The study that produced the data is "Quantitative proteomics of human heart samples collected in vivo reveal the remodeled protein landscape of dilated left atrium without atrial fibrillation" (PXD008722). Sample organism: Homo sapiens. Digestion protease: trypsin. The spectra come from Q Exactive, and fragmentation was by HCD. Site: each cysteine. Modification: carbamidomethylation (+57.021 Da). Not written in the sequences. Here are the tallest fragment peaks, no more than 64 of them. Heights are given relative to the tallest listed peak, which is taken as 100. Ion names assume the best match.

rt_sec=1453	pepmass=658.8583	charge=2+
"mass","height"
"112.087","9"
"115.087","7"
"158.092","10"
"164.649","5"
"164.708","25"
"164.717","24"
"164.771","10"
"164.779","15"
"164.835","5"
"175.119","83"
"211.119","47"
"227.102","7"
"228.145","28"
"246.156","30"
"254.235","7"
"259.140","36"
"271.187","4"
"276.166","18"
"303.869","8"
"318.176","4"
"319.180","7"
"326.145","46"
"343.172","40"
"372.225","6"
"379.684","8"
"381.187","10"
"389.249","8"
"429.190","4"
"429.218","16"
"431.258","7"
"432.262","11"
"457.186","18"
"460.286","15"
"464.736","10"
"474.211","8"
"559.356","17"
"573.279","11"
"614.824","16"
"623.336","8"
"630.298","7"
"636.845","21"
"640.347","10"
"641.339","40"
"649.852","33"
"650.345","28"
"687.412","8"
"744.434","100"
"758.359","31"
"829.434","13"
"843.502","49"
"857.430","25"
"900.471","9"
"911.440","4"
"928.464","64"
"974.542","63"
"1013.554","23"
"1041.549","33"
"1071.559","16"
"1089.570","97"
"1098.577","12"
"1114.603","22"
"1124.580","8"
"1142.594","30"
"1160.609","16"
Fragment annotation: y1 = 175.119 | y2 = 276.166 | y3 = 389.249 | y4 = 460.286 | y5 = 559.356 | y6 = 687.412 | y7 = 744.434 | y8 = 843.502 | y9 = 974.542 | y10 = 1089.570 | y11^2 = 623.336 | b2 = 228.145 | b3 = 343.172 | b4 = 474.211 | b5 = 573.279 | b6 = 630.298 | b7 = 758.359 | b7^2 = 379.684 | b8 = 857.430 | b8^2 = 429.218 | b9 = 928.464 | b9^2 = 464.736 | b10 = 1041.549 | b11 = 1142.594 | y1-NH3 = 158.092 | y2-NH3 = 259.140 | y3-NH3 = 372.225 | y10-H2O = 1071.559 | y11-NH3^2 = 614.824 | b2-NH3 = 211.119 | b3-NH3 = 326.145 | b4-NH3 = 457.186 | b9-NH3 = 911.440 | b11-H2O = 1124.580 | a8 = 829.434 | a9 = 900.471 | a10 = 1013.554 | a11 = 1114.603 | precursor-H2O^2 = 649.852 | precursor-NH3^2 = 650.345 | imm R-NH3 = 112.087
Proposed peptide: ARDMVGQVAITR
Estimated confidence: near certain
Other possibilities: none in contention
Intensity explained: 79%
Bonds covered: 11 of 11
From protein: 2-oxoglutarate dehydrogenase complex component E1 (OGDH, Q02218)
Precursor neutral mass: 1315.702 Da